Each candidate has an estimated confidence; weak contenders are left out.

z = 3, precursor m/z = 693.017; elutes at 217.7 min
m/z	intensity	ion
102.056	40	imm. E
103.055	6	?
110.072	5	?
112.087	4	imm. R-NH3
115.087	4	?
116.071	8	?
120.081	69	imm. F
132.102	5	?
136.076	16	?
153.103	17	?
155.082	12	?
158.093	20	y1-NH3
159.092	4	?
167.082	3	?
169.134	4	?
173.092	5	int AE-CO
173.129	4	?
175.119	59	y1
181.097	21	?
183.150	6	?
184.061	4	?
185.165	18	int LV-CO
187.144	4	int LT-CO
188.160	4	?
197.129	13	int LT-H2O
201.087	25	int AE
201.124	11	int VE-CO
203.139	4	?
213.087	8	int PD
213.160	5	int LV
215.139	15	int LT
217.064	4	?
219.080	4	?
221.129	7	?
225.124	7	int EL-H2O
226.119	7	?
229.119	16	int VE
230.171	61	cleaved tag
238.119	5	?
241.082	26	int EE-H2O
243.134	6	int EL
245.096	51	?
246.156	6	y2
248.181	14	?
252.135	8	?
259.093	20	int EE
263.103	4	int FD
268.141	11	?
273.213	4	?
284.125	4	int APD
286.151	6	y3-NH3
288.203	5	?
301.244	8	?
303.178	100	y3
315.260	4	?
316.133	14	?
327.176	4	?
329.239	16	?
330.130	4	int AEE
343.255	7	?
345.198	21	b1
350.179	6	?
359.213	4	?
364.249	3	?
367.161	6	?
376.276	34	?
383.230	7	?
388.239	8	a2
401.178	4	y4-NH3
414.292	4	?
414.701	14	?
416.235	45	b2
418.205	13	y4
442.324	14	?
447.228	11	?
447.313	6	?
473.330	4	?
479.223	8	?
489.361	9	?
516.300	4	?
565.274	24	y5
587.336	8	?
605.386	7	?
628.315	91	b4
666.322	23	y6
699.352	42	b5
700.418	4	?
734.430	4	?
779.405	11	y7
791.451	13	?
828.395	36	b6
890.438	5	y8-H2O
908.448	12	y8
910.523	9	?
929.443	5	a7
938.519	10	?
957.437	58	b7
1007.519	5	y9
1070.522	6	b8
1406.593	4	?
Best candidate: [TMT6plex]-DAPDAEELVELTFDGAR - secure, 99%
Modified residues: a TMT 6/10/11-plex tag on the N-terminus; Share of listed intensity explained: 66%; Bond coverage: 15 of 16; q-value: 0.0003; Precursor neutral mass: 2076.029 Da

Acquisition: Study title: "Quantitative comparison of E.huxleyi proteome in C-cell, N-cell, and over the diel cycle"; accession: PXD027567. Sample organism: Emiliania huxleyi. The digest was prepared with trypsin. The instrument was Q Exactive HF, and the fragmentation method was HCD.